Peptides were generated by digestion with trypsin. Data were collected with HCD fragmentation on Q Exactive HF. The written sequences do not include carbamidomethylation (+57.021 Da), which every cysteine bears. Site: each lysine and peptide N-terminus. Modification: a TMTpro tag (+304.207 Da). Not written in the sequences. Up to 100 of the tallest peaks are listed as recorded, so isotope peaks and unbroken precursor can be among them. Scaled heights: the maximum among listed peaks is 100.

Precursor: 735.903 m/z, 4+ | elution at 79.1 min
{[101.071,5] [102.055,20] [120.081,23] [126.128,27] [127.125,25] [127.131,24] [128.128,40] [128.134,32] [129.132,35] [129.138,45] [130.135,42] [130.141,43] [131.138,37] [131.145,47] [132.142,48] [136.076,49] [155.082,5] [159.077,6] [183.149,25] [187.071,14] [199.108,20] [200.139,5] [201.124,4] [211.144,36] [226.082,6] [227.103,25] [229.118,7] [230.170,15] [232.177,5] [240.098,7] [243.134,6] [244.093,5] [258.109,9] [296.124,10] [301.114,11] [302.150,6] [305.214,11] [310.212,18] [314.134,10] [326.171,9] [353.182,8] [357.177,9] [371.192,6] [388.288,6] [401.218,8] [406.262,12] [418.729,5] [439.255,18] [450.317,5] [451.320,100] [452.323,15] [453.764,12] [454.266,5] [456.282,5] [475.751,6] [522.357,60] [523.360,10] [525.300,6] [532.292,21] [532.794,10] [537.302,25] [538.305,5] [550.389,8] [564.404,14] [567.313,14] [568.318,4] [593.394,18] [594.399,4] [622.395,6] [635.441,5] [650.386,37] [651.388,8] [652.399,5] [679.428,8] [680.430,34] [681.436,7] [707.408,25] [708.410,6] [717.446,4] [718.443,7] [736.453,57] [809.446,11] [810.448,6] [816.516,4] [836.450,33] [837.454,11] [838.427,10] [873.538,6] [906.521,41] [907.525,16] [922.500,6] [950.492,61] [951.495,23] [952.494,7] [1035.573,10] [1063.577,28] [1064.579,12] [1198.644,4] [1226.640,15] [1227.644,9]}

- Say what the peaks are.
  451.320 [y(1) +K], 522.357 [y(2) +A], 593.394 [y(3) +A], 680.430 [y(4) +S], 906.521 [y(6) +PE], 453.764 [y(6)++], 1035.573 [y(7) +E], 406.262 [b(1) +T], 537.302 [b(2) +M], 650.386 [b(3) +L], 707.408 [b(4) +G], 836.450 [b(5) +E], 950.492 [b(6) +N], 1063.577 [b(7) +L], 1226.640 [b(8) +Y], 622.395 [a(3)], 922.500 [a(6)], 1198.644 [a(8)], 159.077 [internal-SA], 183.149 [internal-PL-CO], 187.071 [internal-GE], 199.108 [internal-EP-CO], 201.124 [internal-VE-CO], 211.144 [internal-PL], 226.082 [internal-EN-H2O], 227.103 [internal-EP], 229.118 [internal-VE], 240.098 [internal-EQ-H2O], 243.134 [internal-LE], 244.093 [internal-EN], 258.109 [internal-EQ], 296.124 [internal-PES-H2O], 301.114 [internal-GEN], 310.212 [internal-PLV], 314.134 [internal-PES], 353.182 [internal-EQL-H2O], 357.177 [internal-ENL], 371.192 [internal-EQL], 439.255 [internal-PLVE], 567.313 [internal-PLVEQ], 101.071 [imm Q], 102.055 [imm E], 136.076 [imm Y], 305.214 [tag ion], 126.128 [reporter], 127.125 [reporter], 127.131 [reporter], 128.128 [reporter], 128.134 [reporter], 129.132 [reporter], 129.138 [reporter], 130.135 [reporter], 130.141 [reporter], 131.138 [reporter], 131.145 [reporter], 132.142 [reporter], 452.323 [y(1) isotope], 454.266 [y(6)++ isotope], 523.360 [y(2) isotope], 538.305 [b(2) isotope], 568.318 [internal-PLVEQ isotope], 594.399 [y(3) isotope], 651.388 [b(3) isotope], 681.436 [y(4) isotope], 708.410 [b(4) isotope], 837.454 [b(5) isotope], 907.525 [y(6) isotope], 951.495 [b(6) isotope], 952.494 [b(6) 2nd isotope], 1064.579 [b(7) isotope], 1227.644 [b(8) isotope]

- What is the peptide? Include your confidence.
  * TMLGENLYPLVEQLEPESAAK [confident]

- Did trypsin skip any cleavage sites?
  No site was missed.

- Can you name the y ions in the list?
  y1, y2, y3, y4, y6 and y7.

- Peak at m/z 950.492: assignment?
  Ion: b(6). m/z: 950.492. Corresponds to the first 6 residues (TMLGEN), charge 1+.

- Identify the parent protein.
  Polyadenylate-binding protein 8 (PAB8, Q9FXA2), residues 591 to 611; number of other genes with the same peptide: 3.